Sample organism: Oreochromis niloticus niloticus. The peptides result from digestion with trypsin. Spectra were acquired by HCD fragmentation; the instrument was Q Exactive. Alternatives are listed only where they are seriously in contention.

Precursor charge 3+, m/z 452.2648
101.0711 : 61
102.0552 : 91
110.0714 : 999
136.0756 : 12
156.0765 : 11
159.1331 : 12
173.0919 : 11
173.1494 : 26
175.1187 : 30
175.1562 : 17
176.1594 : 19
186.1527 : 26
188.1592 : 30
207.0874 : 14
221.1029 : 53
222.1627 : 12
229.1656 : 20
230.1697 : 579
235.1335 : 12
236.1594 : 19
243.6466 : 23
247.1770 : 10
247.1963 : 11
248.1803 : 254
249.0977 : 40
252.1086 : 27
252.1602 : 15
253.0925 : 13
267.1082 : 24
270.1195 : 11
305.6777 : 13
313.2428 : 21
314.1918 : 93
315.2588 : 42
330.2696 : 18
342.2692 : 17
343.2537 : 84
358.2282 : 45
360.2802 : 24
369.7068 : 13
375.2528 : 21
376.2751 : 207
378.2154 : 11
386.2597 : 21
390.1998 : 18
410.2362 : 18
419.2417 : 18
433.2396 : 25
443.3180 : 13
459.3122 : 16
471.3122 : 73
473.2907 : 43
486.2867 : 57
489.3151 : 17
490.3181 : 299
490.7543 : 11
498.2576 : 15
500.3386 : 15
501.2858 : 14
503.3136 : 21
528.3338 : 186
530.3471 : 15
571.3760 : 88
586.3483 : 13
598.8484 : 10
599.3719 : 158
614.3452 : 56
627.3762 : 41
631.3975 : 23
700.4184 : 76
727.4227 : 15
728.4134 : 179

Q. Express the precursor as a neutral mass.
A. The neutral mass is 1353.773 Da, from (m/z − 1.00728) × 3.

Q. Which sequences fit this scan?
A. [TMT6plex]-LQGAEHNK[TMT6plex]
Match confidence: secure

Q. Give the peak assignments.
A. 101.07 imm(Q); 102.06 imm(E); 110.07 imm(H); 230.17 whole tag; 249.10 internal-EH-18; 252.11 internal-HN; 267.11 internal-EH; 305.68 y(3)-17^2; 314.19 y(3)^2; 315.26 a(1); 343.25 b(1); 369.71 y(4)-18^2; 376.28 y(1); 433.24 b(6)^2; 443.32 a(2); 471.31 b(2); 473.29 y(2)-17; 490.32 y(2); 498.26 y(7)-17^2; 500.34 a(3); 528.33 b(3); 571.38 a(4); 599.37 b(4); 627.38 y(3); 700.42 a(5); 728.41 b(5)

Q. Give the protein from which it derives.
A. Dynein light intermediate chain (DYNC1LI2, I3J4P1), residues 67 to 74.

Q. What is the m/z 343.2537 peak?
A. What appears at m/z 343.2537 is b(1), namely the first residue (L), charge 1+.